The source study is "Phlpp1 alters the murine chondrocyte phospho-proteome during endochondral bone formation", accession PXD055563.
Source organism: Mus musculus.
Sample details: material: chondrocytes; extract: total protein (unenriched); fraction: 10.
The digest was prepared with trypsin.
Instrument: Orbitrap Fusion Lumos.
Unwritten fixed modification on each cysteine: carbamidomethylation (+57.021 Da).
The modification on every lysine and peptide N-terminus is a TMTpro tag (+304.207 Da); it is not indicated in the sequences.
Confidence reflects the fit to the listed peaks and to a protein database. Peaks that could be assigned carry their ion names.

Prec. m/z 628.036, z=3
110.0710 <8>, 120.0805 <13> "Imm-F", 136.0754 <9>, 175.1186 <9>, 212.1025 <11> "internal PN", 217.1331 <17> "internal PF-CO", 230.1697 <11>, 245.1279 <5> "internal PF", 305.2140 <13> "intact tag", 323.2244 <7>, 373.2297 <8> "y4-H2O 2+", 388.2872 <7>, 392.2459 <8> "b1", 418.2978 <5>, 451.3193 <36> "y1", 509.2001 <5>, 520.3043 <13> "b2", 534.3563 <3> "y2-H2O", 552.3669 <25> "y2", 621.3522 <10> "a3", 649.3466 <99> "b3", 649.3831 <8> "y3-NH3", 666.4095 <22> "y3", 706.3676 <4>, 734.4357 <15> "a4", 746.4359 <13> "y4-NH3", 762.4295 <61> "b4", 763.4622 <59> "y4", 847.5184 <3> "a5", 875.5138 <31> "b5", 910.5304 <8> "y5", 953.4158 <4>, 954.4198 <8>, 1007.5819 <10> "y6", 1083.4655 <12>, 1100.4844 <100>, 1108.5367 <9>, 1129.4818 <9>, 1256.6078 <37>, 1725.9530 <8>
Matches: {"SQEIIPFPNTK": "secure, 99%"}
Modified residues: only the fixed ones
Chemical formula: C74[13C]14H142N16[15N]4O24
Bond coverage: 10 of 10
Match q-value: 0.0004
Species: Mus musculus
Observed mass: 1881.086 Da
Stretches of unproven order: none